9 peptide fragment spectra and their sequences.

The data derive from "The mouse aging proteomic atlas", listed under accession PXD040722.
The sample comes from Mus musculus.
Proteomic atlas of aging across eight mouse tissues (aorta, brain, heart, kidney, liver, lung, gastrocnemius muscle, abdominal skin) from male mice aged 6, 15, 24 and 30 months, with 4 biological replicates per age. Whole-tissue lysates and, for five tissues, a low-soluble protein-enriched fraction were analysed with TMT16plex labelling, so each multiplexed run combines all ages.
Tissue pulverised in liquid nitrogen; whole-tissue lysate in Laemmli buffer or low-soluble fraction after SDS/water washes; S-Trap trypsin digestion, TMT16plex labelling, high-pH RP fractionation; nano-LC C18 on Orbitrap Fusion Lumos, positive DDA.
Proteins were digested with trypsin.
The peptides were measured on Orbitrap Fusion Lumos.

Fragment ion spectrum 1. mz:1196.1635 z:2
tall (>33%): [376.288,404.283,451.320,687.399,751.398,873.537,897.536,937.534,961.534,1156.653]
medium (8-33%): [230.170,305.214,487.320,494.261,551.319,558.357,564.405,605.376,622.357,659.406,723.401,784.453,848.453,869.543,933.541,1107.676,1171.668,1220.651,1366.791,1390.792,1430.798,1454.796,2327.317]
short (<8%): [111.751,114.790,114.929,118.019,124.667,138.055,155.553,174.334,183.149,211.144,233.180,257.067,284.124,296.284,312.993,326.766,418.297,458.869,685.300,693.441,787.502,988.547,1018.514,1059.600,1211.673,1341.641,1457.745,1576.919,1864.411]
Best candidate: (+304.21)-VM(+15.99)AEPIPLPADPM(+15.99)ELK(+304.21)
Certainty: 99%
PTMs: a TMTpro tag on the N-terminus, oxidation on M2, oxidation on M13 and a TMTpro tag on K16; Formula: C95[13C]14H181N19[15N]4O31S2; Matched intensity: 79%; Protein's organism: Mus musculus; Measured neutral mass: 2390.312 Da; Order taken from the database: P7-L8, P9-D11, P12-M13
Peak labels: 873.54 is y5-CH4SO, 751.40 is b4, 404.28 is b1, 451.32 is y1, 687.40 is b4-CH4SO, 937.53 is y5, 897.54 is b6-CH4SO, 961.53 is b6, 1156.65 is y8-CH4SO, 376.29 is a1, 1366.79 is y10-CH4SO, 1220.65 is y8, 305.21 is tag ion, 784.45 is b5-CH4SO, 558.36 is b3-CH4SO, 1390.79 is b11-CH4SO, 1107.68 is b8-CH4SO, 551.32 is b2, 622.36 is b3, 933.54 is a6, 564.41 is y2, 494.26 is int. PLPAD, 848.45 is b5, 1171.67 is b8, 1430.80 is y10, 1454.80 is b11, 723.40 is a4, 487.32 is b2-CH4SO, 693.44 is y3, 1576.92 is y12-CH4SO, 284.12 is int. PAD, 1059.60 is y7-CH4SO

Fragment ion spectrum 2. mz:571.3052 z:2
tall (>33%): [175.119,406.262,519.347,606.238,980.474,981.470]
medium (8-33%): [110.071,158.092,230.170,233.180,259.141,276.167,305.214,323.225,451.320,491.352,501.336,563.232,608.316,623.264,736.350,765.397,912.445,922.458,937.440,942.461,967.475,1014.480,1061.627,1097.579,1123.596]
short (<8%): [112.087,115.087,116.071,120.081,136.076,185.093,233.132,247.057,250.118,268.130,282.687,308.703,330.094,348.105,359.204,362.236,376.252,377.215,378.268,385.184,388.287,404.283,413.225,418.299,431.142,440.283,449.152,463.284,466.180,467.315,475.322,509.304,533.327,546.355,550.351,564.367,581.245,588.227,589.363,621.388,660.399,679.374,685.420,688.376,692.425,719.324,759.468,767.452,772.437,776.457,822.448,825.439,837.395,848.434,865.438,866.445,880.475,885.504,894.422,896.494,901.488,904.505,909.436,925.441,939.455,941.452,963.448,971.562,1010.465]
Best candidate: [+304.2071]-TIPC[+45.9877]TTR
Certainty: 90%
Protein's organism: Mus musculus; Measured neutral mass: 1140.596 Da
Peak labels: 519.35 is b2, 175.12 is y1, 406.26 is b1, 606.24 is y5-NH3, 623.26 is y5, 305.21 is tag ion, 158.09 is y1-NH3, 765.40 is b4, 491.35 is a2, 276.17 is y2, 736.35 is y6, 501.34 is b2-H2O, 259.14 is y2-NH3, 866.45 is b5, 348.11 is int. PC[+45.9877]T, 112.09 is imm(R-NH3), 377.22 is y3, 848.43 is b5-H2O, 378.27 is a1, 449.15 is int. PC[+45.9877]TT, 359.20 is y3-H2O, 719.32 is y6-NH3, 330.09 is int. PC[+45.9877]T-H2O

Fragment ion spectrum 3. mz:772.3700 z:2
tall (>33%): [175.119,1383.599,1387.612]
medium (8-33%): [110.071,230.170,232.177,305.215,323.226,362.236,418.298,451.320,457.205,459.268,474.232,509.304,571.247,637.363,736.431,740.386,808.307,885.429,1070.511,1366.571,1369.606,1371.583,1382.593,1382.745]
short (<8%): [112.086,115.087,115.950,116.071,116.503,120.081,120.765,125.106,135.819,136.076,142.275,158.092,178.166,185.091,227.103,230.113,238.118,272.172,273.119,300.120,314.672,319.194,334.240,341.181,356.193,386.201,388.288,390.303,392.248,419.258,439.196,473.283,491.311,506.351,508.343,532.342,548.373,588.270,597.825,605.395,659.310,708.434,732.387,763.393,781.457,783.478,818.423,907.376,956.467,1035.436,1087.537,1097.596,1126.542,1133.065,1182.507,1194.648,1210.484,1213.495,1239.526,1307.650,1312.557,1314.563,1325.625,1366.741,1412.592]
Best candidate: [+304.2071]-GFQVC[+45.9877]ANPSDR
Certainty: 90%
Protein's organism: Mus musculus; Measured neutral mass: 1542.725 Da
Peak labels: 175.12 is y1, 305.22 is tag ion, 637.36 is b3, 457.21 is y4-NH3, 885.43 is b5, 1070.51 is b7, 474.23 is y4, 808.31 is y7, 736.43 is b4, 509.30 is b2, 571.25 is y5-NH3, 362.24 is b1, 273.12 is y2-NH3, 1035.44 is y9, 1182.51 is y10, 120.08 is imm(F), 300.12 is int. PSD, 956.47 is b6, 588.27 is y5, 907.38 is y8, 158.09 is y1-NH3, 659.31 is y6, 334.24 is a1, 708.43 is a4, 112.09 is imm(R-NH3)

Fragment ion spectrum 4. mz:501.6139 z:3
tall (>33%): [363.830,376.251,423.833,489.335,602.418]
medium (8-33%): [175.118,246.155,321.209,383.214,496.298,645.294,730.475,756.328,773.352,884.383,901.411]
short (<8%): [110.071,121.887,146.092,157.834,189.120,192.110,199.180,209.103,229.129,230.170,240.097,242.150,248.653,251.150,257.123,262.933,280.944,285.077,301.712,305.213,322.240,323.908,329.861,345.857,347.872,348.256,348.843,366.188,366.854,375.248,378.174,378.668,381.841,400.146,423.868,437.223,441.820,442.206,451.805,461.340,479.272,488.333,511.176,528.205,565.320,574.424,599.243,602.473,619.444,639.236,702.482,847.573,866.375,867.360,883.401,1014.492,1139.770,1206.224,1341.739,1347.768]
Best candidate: [+304.2071]-ALLQQC[+45.9877]LHAR
Certainty: 90%
Protein's organism: Mus musculus; Measured neutral mass: 1501.820 Da
Peak labels: 489.34 is b2, 376.25 is b1, 602.42 is b3, 645.29 is y5, 773.35 is y6, 383.21 is y3, 884.38 is y7-NH3, 901.41 is y7, 246.16 is y2, 496.30 is y4, 175.12 is y1, 730.48 is b4, 756.33 is y6-NH3, 110.07 is imm(H), 348.26 is a1, 461.34 is a2, 305.21 is tag ion, 574.42 is a3, 378.67 is y6-NH3++, 366.19 is y3-NH3, 192.11 is y3++, 242.15 is int. LQ, 248.65 is y4++, 400.15 is int. C[+45.9877]LH, 1014.49 is y8, 528.21 is int. QC[+45.9877]LH, 229.13 is y2-NH3, 251.15 is int. LH, 209.10 is int. HA, 702.48 is a4, 479.27 is y4-NH3, 257.12 is int. QQ

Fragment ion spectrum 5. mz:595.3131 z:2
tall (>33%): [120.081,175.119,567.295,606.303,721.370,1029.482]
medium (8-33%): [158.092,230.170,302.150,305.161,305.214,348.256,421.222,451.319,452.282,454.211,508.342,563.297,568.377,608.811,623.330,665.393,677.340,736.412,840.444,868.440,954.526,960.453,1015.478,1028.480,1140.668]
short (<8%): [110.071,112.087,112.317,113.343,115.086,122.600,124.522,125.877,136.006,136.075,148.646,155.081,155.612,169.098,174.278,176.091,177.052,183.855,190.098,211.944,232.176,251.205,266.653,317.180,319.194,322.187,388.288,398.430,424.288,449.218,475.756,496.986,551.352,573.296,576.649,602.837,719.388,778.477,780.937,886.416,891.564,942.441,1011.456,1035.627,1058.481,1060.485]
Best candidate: [+304.2071]-C[+45.9877]LPGFFR
Certainty: 90%
Protein's organism: Mus musculus; Measured neutral mass: 1188.612 Da
Peak labels: 175.12 is y1, 120.08 is imm(F), 567.30 is b2, 721.37 is b4, 606.30 is y5-NH3, 454.21 is b1, 868.44 is b5, 623.33 is y5, 305.16 is y2-NH3, 305.21 is tag ion, 302.15 is int. PGF, 736.41 is y6, 158.09 is y1-NH3, 840.44 is a5, 449.22 is int. PGFF, 719.39 is y6-NH3, 322.19 is y2, 112.09 is imm(R-NH3)

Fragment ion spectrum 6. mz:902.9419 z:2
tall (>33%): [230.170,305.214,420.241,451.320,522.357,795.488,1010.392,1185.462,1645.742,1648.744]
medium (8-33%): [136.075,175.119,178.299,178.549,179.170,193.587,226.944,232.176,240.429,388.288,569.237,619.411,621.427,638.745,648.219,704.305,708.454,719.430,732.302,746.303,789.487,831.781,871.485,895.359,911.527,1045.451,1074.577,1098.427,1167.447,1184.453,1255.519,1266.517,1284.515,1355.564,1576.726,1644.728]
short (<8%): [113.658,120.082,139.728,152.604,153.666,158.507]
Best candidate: [+304.2071]-DC[+45.9877]YYDSSVAK[+304.2071]
Certainty: 90%
Protein's organism: Mus musculus; Measured neutral mass: 1803.869 Da
Peak labels: 451.32 is y1, 420.24 is b1, 522.36 is y2, 795.49 is y5, 305.21 is tag ion, 1010.39 is b5, 732.30 is b3, 704.31 is a3, 895.36 is b4, 569.24 is b2, 708.45 is y4, 621.43 is y3, 1184.45 is b7, 136.08 is imm(Y)

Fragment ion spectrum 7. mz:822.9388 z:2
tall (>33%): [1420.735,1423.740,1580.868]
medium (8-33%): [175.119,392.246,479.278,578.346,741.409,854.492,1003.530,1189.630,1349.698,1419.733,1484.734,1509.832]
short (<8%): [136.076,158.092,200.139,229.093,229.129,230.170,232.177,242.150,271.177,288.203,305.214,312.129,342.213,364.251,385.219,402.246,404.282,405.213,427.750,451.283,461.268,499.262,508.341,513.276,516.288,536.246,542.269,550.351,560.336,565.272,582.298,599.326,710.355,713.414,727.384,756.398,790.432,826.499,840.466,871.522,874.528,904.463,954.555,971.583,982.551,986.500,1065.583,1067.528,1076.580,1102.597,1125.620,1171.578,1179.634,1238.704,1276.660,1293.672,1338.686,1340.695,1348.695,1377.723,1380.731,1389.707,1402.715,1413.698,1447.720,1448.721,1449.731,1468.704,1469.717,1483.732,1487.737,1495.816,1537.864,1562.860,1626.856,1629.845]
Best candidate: (+304.21)-SSVYLQM(+15.99)NNLR
Certainty: 99%
PTMs: a TMTpro tag on the N-terminus and oxidation on M7; Formula: C64[13C]7H118N18[15N]2O22S; Matched intensity: 32%; Measured neutral mass: 1643.863 Da; Order taken from the database: none
Peak labels: 741.41 is b4, 578.35 is b3, 854.49 is b5, 175.12 is y1, 392.25 is b1, 1189.63 is y10-CH4SO, 1003.53 is y8-CH4SO, 479.28 is b2, 982.55 is b6, 516.29 is y4, 550.35 is a3, 840.47 is y7-CH4SO, 1102.60 is y9-CH4SO, 713.41 is a4, 305.21 is tag ion, 727.38 is y6-CH4SO, 499.26 is y4-NH3, 599.33 is y5-CH4SO, 385.22 is y3-NH3, 288.20 is y2, 560.34 is b3-H2O, 364.25 is a1, 158.09 is y1-NH3, 402.25 is y3, 136.08 is imm(Y), 826.50 is a5, 954.56 is a6, 271.18 is y2-NH3, 1293.67 is b9-CH4SO, 451.28 is a2, 461.27 is b2-H2O, 1067.53 is y8, 904.46 is y7, 1065.58 is b7-CH4SO, 405.21 is int. YLQ, 1179.63 is b8-CH4SO

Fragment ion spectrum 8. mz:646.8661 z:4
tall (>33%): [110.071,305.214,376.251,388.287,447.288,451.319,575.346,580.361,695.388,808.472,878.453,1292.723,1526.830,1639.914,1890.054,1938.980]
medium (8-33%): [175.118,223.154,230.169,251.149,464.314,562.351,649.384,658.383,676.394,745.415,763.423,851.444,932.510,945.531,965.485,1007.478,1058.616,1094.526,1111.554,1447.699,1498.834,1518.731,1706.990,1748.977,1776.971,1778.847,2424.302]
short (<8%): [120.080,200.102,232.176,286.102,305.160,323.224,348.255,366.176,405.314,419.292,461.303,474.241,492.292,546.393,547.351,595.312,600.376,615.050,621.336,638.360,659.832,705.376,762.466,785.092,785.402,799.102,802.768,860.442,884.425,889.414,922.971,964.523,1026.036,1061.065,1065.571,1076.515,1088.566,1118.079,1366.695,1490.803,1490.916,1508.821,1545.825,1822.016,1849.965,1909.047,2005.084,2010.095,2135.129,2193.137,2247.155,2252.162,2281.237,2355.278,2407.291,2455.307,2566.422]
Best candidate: (+304.21)-AAQTSDSEK(+304.21)IHLDEK(+304.21)
Certainty: 99%
PTMs: a TMTpro tag on the N-terminus, a TMTpro tag on K9 and a TMTpro tag on K15; Formula: C93[13C]21H189N23[15N]6O37; Matched intensity: 71%; Protein's organism: Mus musculus; Measured neutral mass: 2583.435 Da; Order taken from the database: none
Peak labels: 695.39 is y3, 1526.83 is b9, 808.47 is y4, 1639.91 is b10, 575.35 is b3, 110.07 is imm(H), 580.36 is y2, 1890.05 is b12, 451.32 is y1, 305.21 is tag ion, 1292.72 is prec++, 447.29 is b2, 878.45 is b6, 376.25 is b1, 945.53 is y5, 676.39 is b4, 1706.99 is y9, 1776.97 is b11, 251.15 is int. IH, 649.38 is int. SEK(+304.21), 1094.53 is b8, 562.35 is y2-H2O, 1058.62 is y6, 1748.98 is a11, 658.38 is b4-H2O, 965.49 is b7, 223.15 is int. IH-CO, 745.42 is b5-H2O, 1498.83 is a9, 763.42 is b5, 860.44 is b6-H2O, 2005.08 is b13, 1822.02 is y10, 348.26 is a1, 1490.92 is y7, 366.18 is int. HLD, 546.39 is int. K(+304.21)I, 762.47 is int. SEK(+304.21)I, 2010.10 is y12, 1508.82 is b9-H2O, 1061.07 is y13-NH3++, 1076.52 is b8-H2O, 1909.05 is y11, 547.35 is a3, 200.10 is int. AQ, 419.29 is a2

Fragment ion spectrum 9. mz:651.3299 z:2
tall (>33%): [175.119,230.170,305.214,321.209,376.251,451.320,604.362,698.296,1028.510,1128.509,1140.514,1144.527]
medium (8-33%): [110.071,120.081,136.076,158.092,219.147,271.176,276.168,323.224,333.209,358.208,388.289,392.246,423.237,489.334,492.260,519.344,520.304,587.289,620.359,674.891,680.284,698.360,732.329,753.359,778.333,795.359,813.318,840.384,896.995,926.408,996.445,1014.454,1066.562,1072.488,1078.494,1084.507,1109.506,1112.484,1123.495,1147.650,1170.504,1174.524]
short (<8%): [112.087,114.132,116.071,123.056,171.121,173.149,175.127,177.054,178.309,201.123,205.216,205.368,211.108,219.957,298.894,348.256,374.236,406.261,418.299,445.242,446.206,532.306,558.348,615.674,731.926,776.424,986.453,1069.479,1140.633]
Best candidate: [+304.2071]-ALDC[+45.9877]SSSIR
Certainty: 90%
Protein's organism: Mus musculus; Measured neutral mass: 1300.645 Da
Peak labels: 698.30 is y6, 175.12 is y1, 604.36 is b3, 376.25 is b1, 305.21 is tag ion, 996.45 is b7-H2O, 1014.45 is b7, 158.09 is y1-NH3, 813.32 is y7, 926.41 is y8, 753.36 is b4, 271.18 is y2-NH3, 358.21 is y3-NH3, 840.38 is b5, 489.33 is b2, 680.28 is y6-H2O, 348.26 is a1, 445.24 is y4-NH3, 986.45 is a7, 112.09 is imm(R-NH3)